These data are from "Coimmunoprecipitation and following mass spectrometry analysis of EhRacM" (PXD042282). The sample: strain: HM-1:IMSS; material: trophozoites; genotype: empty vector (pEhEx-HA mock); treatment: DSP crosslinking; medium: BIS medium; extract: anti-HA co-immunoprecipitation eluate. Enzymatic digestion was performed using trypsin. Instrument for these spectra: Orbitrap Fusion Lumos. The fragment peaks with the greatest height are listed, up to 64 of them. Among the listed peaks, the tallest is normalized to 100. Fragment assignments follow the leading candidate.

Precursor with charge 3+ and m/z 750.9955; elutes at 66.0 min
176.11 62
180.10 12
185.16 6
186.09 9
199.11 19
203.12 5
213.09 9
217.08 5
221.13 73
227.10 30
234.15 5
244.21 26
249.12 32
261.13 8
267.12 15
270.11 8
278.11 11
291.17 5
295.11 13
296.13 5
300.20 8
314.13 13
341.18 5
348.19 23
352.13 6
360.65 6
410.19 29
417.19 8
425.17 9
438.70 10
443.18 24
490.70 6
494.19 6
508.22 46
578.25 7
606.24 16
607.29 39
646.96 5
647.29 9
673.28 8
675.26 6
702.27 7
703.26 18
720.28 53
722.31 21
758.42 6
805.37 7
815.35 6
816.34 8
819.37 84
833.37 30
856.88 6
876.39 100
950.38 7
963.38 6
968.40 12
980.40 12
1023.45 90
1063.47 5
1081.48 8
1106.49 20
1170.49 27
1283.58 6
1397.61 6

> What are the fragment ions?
{"199.11": "internal TP", "213.09": "internal PD", "217.08": "internal ES", "221.13": "a(2)", "227.10": "internal PE", "234.15": "y(2)", "249.12": "b(2)", "261.13": "internal IM(+15.99)", "267.12": "internal M(+15.99)F-CO", "270.11": "internal GPD", "278.11": "internal YN", "291.17": "y(3)", "295.11": "internal M(+15.99)F", "296.13": "internal PES-H2O", "314.13": "internal PES", "348.19": "y(4)", "352.13": "internal M(+15.99)FG", "410.19": "y(8)^2+", "438.70": "y(9)^2+", "443.18": "internal PESE", "494.19": "internal SEYN", "508.22": "y(5)", "606.24": "internal PESEY", "607.29": "y(6)", "673.28": "b(6)-H2O", "720.28": "internal PESEYN", "722.31": "y(7)", "819.37": "y(8)", "876.39": "y(9)", "950.38": "b(8)-H2O", "968.40": "b(8)", "1023.45": "y(10)", "1063.47": "b(9)-H2O", "1081.48": "b(9)", "1106.49": "y(11)-CH4SO", "1170.49": "y(11)", "1283.58": "y(12)", "1397.61": "y(13)"}

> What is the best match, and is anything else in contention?
FTPESEYNIM(+15.99)FGPDVC(+57.02)GGSK
Estimated confidence: 0.99
Runners-up: none